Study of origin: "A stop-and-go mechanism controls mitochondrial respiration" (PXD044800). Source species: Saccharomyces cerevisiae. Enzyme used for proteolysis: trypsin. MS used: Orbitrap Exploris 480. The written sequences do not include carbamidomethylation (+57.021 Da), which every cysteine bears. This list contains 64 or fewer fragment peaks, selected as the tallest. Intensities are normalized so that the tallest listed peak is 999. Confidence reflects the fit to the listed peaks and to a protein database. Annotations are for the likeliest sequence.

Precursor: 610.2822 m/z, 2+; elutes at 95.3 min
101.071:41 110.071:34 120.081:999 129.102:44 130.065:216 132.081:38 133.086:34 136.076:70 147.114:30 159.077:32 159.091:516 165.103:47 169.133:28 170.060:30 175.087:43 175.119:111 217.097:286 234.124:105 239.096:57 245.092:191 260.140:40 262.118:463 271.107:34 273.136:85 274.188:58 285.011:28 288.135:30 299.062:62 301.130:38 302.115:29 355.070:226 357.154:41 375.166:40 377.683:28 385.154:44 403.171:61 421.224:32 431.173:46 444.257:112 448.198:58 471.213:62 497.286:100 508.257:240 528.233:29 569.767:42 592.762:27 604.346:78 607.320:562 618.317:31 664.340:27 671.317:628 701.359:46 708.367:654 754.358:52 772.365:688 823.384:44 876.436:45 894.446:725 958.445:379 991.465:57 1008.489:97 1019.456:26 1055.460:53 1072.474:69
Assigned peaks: 175.119 (y1), 274.188 (y2), 421.224 (y3), 508.257 (y4), 671.317 (y5), 772.365 (y6), 958.445 (y7), 262.118 (b2), 448.198 (b3), 444.257 (y4-CH4SO), 607.320 (y5-CH4SO), 708.367 (y6-CH4SO), 754.358 (y6-H2O), 377.683 (y6-H2O^2+), 894.446 (y7-CH4SO), 471.213 (y7-NH3^2+), 1008.489 (y8-CH4SO), 1055.460 (y8-NH3), 528.233 (y8-NH3^2+), 245.092 (b2-NH3), 431.173 (b3-NH3), 234.124 (a2), 260.140 (int. WT-CO), 273.136 (int. NW-CO), 288.135 (int. WT), 301.130 (int. NW), 120.081 (F immonium), 136.076 (Y immonium), 159.091 (W immonium)
Assignment: FNWTYSM[Oxidation]VR [firm, 99%]
Mods: oxidation on M7 | Formula: C56H78N14O15S | Monoisotopic mass: 1218.5492 Da | Error: +0.5 ppm | Intensity explained: 77% | Bond coverage: 7 of 8 | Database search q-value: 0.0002 | Source protein: Mitochondrial 15S rRNA processing factor CCM1 (CCM1, P48237) | Measured neutral mass: 1218.550 Da